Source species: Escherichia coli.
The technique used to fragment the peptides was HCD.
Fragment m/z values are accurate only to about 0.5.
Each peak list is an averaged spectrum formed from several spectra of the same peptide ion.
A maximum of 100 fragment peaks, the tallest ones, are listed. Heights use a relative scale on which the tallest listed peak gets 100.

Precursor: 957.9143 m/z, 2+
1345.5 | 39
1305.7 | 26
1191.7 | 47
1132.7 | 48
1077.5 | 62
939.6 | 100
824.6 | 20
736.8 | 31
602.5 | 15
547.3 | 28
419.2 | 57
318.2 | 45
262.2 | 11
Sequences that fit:
1. YNFQGNNSEGADAQTGNK 90%
Modifications: none
Monoisotopic mass: 1913.8140 Da
Bond coverage: 6 of 17
Taxon: Escherichia coli
Order not shown by the fragments: Y1-G5, S8-A13, G16-K18
Fragment matches:
y3	318.2
y4	419.2
y5	547.3
y11	1077.5
y12	1191.7
y13	1305.7